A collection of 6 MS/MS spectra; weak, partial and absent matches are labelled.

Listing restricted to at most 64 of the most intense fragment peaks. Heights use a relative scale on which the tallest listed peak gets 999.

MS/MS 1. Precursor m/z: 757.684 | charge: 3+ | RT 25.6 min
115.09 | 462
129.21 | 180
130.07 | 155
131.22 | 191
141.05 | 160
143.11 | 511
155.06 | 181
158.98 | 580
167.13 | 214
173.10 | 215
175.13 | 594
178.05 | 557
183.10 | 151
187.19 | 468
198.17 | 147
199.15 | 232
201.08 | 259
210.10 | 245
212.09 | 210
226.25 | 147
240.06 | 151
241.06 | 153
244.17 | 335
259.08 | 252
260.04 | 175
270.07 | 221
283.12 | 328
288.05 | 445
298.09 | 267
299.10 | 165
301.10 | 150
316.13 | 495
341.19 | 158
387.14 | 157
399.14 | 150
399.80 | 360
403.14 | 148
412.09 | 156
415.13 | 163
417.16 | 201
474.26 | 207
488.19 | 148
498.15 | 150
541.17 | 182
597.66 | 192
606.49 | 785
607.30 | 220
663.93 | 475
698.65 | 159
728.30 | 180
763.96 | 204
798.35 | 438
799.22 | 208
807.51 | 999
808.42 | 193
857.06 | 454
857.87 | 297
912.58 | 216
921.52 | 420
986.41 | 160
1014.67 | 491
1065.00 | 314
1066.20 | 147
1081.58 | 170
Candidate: AATGEEVSAEDLGGADLH[+57.0215]C[+57.0215]RR - 0.70; or another sequence or form - 0.30
Fragment ions:
115.09 | 462 (a2)
129.21 | 180 (unassigned)
130.07 | 155 (unassigned)
131.22 | 191 (unassigned)
141.05 | 160 (unassigned)
143.11 | 511 (b2)
155.06 | 181 (unassigned)
158.98 | 580 (unassigned)
167.13 | 214 (unassigned)
173.10 | 215 (unassigned)
175.13 | 594 (y1)
178.05 | 557 (unassigned)
183.10 | 151 (unassigned)
187.19 | 468 (unassigned)
198.17 | 147 (unassigned)
199.15 | 232 (unassigned)
201.08 | 259 (unassigned)
210.10 | 245 (unassigned)
212.09 | 210 (unassigned)
226.25 | 147 (unassigned)
240.06 | 151 (unassigned)
241.06 | 153 (unassigned)
244.17 | 335 (b3)
259.08 | 252 (unassigned)
260.04 | 175 (unassigned)
270.07 | 221 (unassigned)
283.12 | 328 (b4-H2O)
288.05 | 445 (unassigned)
298.09 | 267 (unassigned)
299.10 | 165 (unassigned)
301.10 | 150 (b4)
316.13 | 495 (unassigned)
341.19 | 158 (unassigned)
387.14 | 157 (unassigned)
399.14 | 150 (unassigned)
399.80 | 360 (y5(2+))
403.14 | 148 (unassigned)
412.09 | 156 (unassigned)
415.13 | 163 (unassigned)
417.16 | 201 (unassigned)
474.26 | 207 (y3-NH3)
488.19 | 148 (unassigned)
498.15 | 150 (unassigned)
541.17 | 182 (b6-H2O)
597.66 | 192 (unassigned)
606.49 | 785 (y10(2+))
607.30 | 220 (unassigned)
663.93 | 475 (y11(2+))
698.65 | 159 (unassigned)
728.30 | 180 (unassigned)
763.96 | 204 (y13(2+))
798.35 | 438 (y5)
799.22 | 208 (y5+i)
807.51 | 999 (y14(2+))
808.42 | 193 (unassigned)
857.06 | 454 (y15(2+))
857.87 | 297 (unassigned)
912.58 | 216 (unassigned)
921.52 | 420 (y16(2+))
986.41 | 160 (y17(2+))
1014.67 | 491 (y18(2+))
1065.00 | 314 (y19(2+))
1066.20 | 147 (unassigned)
1081.58 | 170 (y9-NH3)

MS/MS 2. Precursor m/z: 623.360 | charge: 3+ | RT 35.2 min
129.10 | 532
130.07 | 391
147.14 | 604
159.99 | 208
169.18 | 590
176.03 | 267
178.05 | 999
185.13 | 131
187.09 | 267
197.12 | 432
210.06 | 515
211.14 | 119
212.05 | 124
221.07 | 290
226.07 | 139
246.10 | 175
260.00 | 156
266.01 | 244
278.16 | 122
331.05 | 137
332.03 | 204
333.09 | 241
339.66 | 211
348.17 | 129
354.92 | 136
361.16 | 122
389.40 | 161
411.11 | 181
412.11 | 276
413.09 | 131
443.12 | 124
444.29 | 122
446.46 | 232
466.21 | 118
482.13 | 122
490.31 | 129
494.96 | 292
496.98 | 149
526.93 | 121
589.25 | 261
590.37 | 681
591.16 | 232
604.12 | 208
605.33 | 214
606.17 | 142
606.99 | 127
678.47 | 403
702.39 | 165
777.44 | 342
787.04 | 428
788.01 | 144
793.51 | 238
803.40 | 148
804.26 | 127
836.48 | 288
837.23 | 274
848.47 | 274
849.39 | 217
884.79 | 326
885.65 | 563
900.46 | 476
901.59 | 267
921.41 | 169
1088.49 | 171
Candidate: VPVIRPDVAKW[+31.9898]ELSVK - 0.70; or another sequence or form - 0.30
Fragment ions:
129.10 | 532 (y1-H2O)
130.07 | 391 (unassigned)
147.14 | 604 (y1)
159.99 | 208 (unassigned)
169.18 | 590 (a2)
176.03 | 267 (unassigned)
178.05 | 999 (unassigned)
185.13 | 131 (unassigned)
187.09 | 267 (unassigned)
197.12 | 432 (b2)
210.06 | 515 (unassigned)
211.14 | 119 (unassigned)
212.05 | 124 (unassigned)
221.07 | 290 (unassigned)
226.07 | 139 (unassigned)
246.10 | 175 (y2)
260.00 | 156 (unassigned)
266.01 | 244 (unassigned)
278.16 | 122 (b3-H2O)
331.05 | 137 (unassigned)
332.03 | 204 (unassigned)
333.09 | 241 (y3)
339.66 | 211 (unassigned)
348.17 | 129 (unassigned)
354.92 | 136 (unassigned)
361.16 | 122 (unassigned)
389.40 | 161 (b7(2+))
411.11 | 181 (unassigned)
412.11 | 276 (unassigned)
413.09 | 131 (unassigned)
443.12 | 124 (unassigned)
444.29 | 122 (unassigned)
446.46 | 232 (y4)
466.21 | 118 (unassigned)
482.13 | 122 (unassigned)
490.31 | 129 (unassigned)
494.96 | 292 (unassigned)
496.98 | 149 (y8(2+))
526.93 | 121 (unassigned)
589.25 | 261 (unassigned)
590.37 | 681 (y15(3+))
591.16 | 232 (unassigned)
604.12 | 208 (y10(2+))
605.33 | 214 (unassigned)
606.17 | 142 (unassigned)
606.99 | 127 (unassigned)
678.47 | 403 (unassigned)
702.39 | 165 (unassigned)
777.44 | 342 (b7)
787.04 | 428 (y13(2+))
788.01 | 144 (unassigned)
793.51 | 238 (y6)
803.40 | 148 (unassigned)
804.26 | 127 (unassigned)
836.48 | 288 (y14(2+))
837.23 | 274 (unassigned)
848.47 | 274 (unassigned)
849.39 | 217 (unassigned)
884.79 | 326 (y15(2+))
885.65 | 563 (unassigned)
900.46 | 476 (unassigned)
901.59 | 267 (unassigned)
921.41 | 169 (y7)
1088.49 | 171 (unassigned)

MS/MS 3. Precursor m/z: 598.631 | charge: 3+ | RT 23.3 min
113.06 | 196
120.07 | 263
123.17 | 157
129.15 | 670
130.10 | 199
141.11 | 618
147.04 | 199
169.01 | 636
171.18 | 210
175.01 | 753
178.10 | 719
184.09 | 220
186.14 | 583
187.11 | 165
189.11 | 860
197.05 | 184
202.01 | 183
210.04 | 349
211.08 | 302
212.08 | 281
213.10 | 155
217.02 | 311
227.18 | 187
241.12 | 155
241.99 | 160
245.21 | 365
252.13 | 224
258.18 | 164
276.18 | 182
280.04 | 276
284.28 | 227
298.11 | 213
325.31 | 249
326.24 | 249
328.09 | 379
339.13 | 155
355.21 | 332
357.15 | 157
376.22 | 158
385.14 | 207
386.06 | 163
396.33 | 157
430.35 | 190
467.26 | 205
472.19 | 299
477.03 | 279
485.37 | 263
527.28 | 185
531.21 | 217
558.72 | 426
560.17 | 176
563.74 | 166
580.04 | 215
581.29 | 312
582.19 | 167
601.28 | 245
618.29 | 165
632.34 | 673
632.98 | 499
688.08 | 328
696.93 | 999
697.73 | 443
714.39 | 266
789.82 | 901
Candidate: SEK[+57.0215]EFQEQLESARR - 0.70; or another sequence or form - 0.30
Fragment ions:
113.06 | 196 (unassigned)
120.07 | 263 (immonium F)
123.17 | 157 (unassigned)
129.15 | 670 (unassigned)
130.10 | 199 (unassigned)
141.11 | 618 (unassigned)
147.04 | 199 (unassigned)
169.01 | 636 (unassigned)
171.18 | 210 (unassigned)
175.01 | 753 (y1)
178.10 | 719 (unassigned)
184.09 | 220 (unassigned)
186.14 | 583 (unassigned)
187.11 | 165 (unassigned)
189.11 | 860 (a2)
197.05 | 184 (unassigned)
202.01 | 183 (unassigned)
210.04 | 349 (unassigned)
211.08 | 302 (unassigned)
212.08 | 281 (unassigned)
213.10 | 155 (unassigned)
217.02 | 311 (b2)
227.18 | 187 (unassigned)
241.12 | 155 (unassigned)
241.99 | 160 (unassigned)
245.21 | 365 (y4(2+))
252.13 | 224 (unassigned)
258.18 | 164 (unassigned)
276.18 | 182 (unassigned)
280.04 | 276 (unassigned)
284.28 | 227 (unassigned)
298.11 | 213 (unassigned)
325.31 | 249 (unassigned)
326.24 | 249 (unassigned)
328.09 | 379 (unassigned)
339.13 | 155 (unassigned)
355.21 | 332 (unassigned)
357.15 | 157 (unassigned)
376.22 | 158 (unassigned)
385.14 | 207 (b3-NH3 or y3-NH3)
386.06 | 163 (unassigned)
396.33 | 157 (unassigned)
430.35 | 190 (y7(2+))
467.26 | 205 (unassigned)
472.19 | 299 (unassigned)
477.03 | 279 (unassigned)
485.37 | 263 (unassigned)
527.28 | 185 (unassigned)
531.21 | 217 (b4)
558.72 | 426 (y9(2+))
560.17 | 176 (unassigned)
563.74 | 166 (unassigned)
580.04 | 215 (unassigned)
581.29 | 312 (unassigned)
582.19 | 167 (unassigned)
601.28 | 245 (y5-NH3)
618.29 | 165 (y5)
632.34 | 673 (y10(2+))
632.98 | 499 (unassigned)
688.08 | 328 (unassigned)
696.93 | 999 (y11(2+) or b11(2+))
697.73 | 443 (unassigned)
714.39 | 266 (y6-NH3)
789.82 | 901 (y12(2+))

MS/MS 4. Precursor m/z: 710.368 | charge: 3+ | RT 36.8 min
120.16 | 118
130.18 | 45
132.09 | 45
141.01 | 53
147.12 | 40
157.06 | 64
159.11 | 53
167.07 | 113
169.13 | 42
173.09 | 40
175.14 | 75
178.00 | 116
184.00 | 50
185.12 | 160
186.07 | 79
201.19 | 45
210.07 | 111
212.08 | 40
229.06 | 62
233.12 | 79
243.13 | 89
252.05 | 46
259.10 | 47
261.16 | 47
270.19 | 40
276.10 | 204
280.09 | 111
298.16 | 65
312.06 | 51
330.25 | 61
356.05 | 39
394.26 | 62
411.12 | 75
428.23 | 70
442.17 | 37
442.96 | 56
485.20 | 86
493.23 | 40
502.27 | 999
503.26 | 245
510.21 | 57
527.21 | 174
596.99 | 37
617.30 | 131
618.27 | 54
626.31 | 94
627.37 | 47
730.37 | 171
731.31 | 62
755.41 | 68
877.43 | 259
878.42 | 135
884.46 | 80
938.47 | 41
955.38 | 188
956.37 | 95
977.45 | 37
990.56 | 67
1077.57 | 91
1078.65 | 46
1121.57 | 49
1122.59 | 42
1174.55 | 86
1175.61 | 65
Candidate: NQK[+57.0215]VVEEAPSIFLDPETR - 0.65; or [+57.0215]-NQKVVEEAPSIFLDPETR - 0.10; or another sequence or form - 0.25
Fragment ions for the first candidate:
120.16 | 118 (immonium F)
130.18 | 45 (unassigned)
132.09 | 45 (unassigned)
141.01 | 53 (unassigned)
147.12 | 40 (unassigned)
157.06 | 64 (y1-H2O)
159.11 | 53 (unassigned)
167.07 | 113 (unassigned)
169.13 | 42 (unassigned)
173.09 | 40 (unassigned)
175.14 | 75 (y1)
178.00 | 116 (unassigned)
184.00 | 50 (unassigned)
185.12 | 160 (unassigned)
186.07 | 79 (unassigned)
201.19 | 45 (unassigned)
210.07 | 111 (unassigned)
212.08 | 40 (unassigned)
229.06 | 62 (unassigned)
233.12 | 79 (unassigned)
243.13 | 89 (b2)
252.05 | 46 (unassigned)
259.10 | 47 (y2-NH3)
261.16 | 47 (unassigned)
270.19 | 40 (unassigned)
276.10 | 204 (y2)
280.09 | 111 (unassigned)
298.16 | 65 (unassigned)
312.06 | 51 (unassigned)
330.25 | 61 (unassigned)
356.05 | 39 (unassigned)
394.26 | 62 (unassigned)
411.12 | 75 (unassigned)
428.23 | 70 (b3)
442.17 | 37 (unassigned)
442.96 | 56 (unassigned)
485.20 | 86 (y4-NH3)
493.23 | 40 (unassigned)
502.27 | 999 (y4)
503.26 | 245 (y4+i)
510.21 | 57 (b4-NH3)
527.21 | 174 (b4)
596.99 | 37 (unassigned)
617.30 | 131 (y5)
618.27 | 54 (y5+i)
626.31 | 94 (b5)
627.37 | 47 (b5+i)
730.37 | 171 (y6)
731.31 | 62 (y6+i)
755.41 | 68 (b6)
877.43 | 259 (y7)
878.42 | 135 (y7+i)
884.46 | 80 (b7)
938.47 | 41 (b8-NH3)
955.38 | 188 (b8)
956.37 | 95 (b8+i)
977.45 | 37 (unassigned)
990.56 | 67 (y8)
1077.57 | 91 (y9)
1078.65 | 46 (y9+i)
1121.57 | 49 (b10-H2O)
1122.59 | 42 (b10-H2O+i)
1174.55 | 86 (y10)
1175.61 | 65 (y10+i)

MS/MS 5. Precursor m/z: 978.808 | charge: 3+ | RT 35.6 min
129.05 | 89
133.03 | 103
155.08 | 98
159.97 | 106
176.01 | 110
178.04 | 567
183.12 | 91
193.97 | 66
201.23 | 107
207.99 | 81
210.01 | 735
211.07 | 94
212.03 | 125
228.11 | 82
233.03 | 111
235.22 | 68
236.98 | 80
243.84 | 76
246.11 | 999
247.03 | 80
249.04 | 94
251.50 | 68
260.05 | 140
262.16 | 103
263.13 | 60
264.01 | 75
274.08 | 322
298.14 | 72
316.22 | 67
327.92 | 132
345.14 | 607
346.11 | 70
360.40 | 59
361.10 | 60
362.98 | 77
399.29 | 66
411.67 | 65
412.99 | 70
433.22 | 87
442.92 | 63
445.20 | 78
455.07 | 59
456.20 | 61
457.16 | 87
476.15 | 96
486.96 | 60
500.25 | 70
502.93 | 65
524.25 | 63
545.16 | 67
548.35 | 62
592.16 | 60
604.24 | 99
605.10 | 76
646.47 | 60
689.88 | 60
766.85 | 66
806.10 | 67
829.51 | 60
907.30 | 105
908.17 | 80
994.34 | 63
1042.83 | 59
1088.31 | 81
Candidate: C[+57.0215]LAAEDVTFIGPDTHAIQAM[+15.9949]GDKIESK at M+1 - 0.85; or another sequence or form - 0.15
Organism: Rattus norvegicus
Fragment ions:
129.05 | 89 (y1-H2O)
133.03 | 103 (a1)
155.08 | 98 (unassigned)
159.97 | 106 (unassigned)
176.01 | 110 (unassigned)
178.04 | 567 (unassigned)
183.12 | 91 (unassigned)
193.97 | 66 (unassigned)
201.23 | 107 (unassigned)
207.99 | 81 (unassigned)
210.01 | 735 (unassigned)
211.07 | 94 (unassigned)
212.03 | 125 (unassigned)
228.11 | 82 (unassigned)
233.03 | 111 (unassigned)
235.22 | 68 (unassigned)
236.98 | 80 (unassigned)
243.84 | 76 (unassigned)
246.11 | 999 (a2)
247.03 | 80 (unassigned)
249.04 | 94 (unassigned)
251.50 | 68 (unassigned)
260.05 | 140 (unassigned)
262.16 | 103 (unassigned)
263.13 | 60 (unassigned)
264.01 | 75 (unassigned)
274.08 | 322 (b2)
298.14 | 72 (unassigned)
316.22 | 67 (unassigned)
327.92 | 132 (unassigned)
345.14 | 607 (b3)
346.11 | 70 (unassigned)
360.40 | 59 (unassigned)
361.10 | 60 (unassigned)
362.98 | 77 (y3)
399.29 | 66 (unassigned)
411.67 | 65 (unassigned)
412.99 | 70 (unassigned)
433.22 | 87 (unassigned)
442.92 | 63 (unassigned)
445.20 | 78 (unassigned)
455.07 | 59 (unassigned)
456.20 | 61 (unassigned)
457.16 | 87 (unassigned)
476.15 | 96 (y4)
486.96 | 60 (unassigned)
500.25 | 70 (unassigned)
502.93 | 65 (unassigned)
524.25 | 63 (unassigned)
545.16 | 67 (b5)
548.35 | 62 (unassigned)
592.16 | 60 (unassigned)
604.24 | 99 (y5)
605.10 | 76 (unassigned)
646.47 | 60 (unassigned)
689.88 | 60 (unassigned)
766.85 | 66 (unassigned)
806.10 | 67 (unassigned)
829.51 | 60 (unassigned)
907.30 | 105 (y17(2+))
908.17 | 80 (unassigned)
994.34 | 63 (y9)
1042.83 | 59 (unassigned)
1088.31 | 81 (y20(2+))

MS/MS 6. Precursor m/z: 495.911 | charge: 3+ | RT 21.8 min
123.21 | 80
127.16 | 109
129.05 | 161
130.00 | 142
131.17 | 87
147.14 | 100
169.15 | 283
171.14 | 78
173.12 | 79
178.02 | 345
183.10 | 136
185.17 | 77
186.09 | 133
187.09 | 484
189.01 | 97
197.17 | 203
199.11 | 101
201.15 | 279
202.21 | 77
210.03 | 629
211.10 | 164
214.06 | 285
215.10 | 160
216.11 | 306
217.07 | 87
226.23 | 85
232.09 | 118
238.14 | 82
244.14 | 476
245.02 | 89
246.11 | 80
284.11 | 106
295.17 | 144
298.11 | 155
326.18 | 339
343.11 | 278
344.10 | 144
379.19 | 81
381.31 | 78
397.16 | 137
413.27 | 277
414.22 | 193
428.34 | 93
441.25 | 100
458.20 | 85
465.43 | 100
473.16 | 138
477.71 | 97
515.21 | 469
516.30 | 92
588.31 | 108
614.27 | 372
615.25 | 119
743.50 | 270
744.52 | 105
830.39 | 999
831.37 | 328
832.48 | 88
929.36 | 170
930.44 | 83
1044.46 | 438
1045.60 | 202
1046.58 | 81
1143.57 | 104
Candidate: none found

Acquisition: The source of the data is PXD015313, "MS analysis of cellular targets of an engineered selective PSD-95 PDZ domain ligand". Sample species: Rattus norvegicus. The study engineers a paralog-selective ligand for the PDZ domains of PSD-95 by fusing a phage-display-selected fibronectin domain (Xph20) to a PDZ-binding motif (ETWV). Biotinylated Xph20-ETWV, a naive-scaffold fusion (Xph0-ETWV) and a non-binding control (mScarlet-I) were used as baits in pull-downs from rat brain lysate, in triplicate, and bound proteins were identified by LC-MS/MS. Recorded for this sample: strain: Sprague-Dawley; material: brain lysate pull-down; extract: streptavidin pull-down, in-gel tryptic digest. enzyme=trypsin. Instrument: Orbitrap Fusion Lumos (fragmentation by HCD). Expect fragment mass errors of up to 0.5 m/z.